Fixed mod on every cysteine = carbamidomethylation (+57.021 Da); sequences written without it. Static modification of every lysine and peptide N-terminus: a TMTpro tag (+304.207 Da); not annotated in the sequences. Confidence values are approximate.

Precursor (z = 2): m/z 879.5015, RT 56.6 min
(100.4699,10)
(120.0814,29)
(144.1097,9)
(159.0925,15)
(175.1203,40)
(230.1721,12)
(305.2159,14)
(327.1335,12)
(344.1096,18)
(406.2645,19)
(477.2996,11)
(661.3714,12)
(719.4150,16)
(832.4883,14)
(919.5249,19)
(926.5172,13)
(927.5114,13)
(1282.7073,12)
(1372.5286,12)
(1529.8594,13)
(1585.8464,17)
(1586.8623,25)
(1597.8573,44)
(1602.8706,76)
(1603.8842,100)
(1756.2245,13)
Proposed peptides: {"TAQNLSIFLGSFR": "99%"}
Modifications: only the fixed ones
Precursor mass error: +5.0 ppm
Bonds covered: 6 of 12
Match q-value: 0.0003
From protein: Protein diaphanous homolog 1 (Diaph1, O08808)
Species: Mus musculus
Residues the ladder does not order: Q3-N4, I7-F12
Peak identities:
y1	175.1203
y8	926.5172
b1	406.2645
b2	477.2996
b4	719.4150
b5	832.4883
b6	919.5249
imm F	120.0814
tag ion	305.2159

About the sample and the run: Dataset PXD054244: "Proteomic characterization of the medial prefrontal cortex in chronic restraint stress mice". In terms of species, the sample is from Mus musculus. Enzymatic digestion was performed using trypsin. The peptides were measured on Orbitrap Fusion Lumos.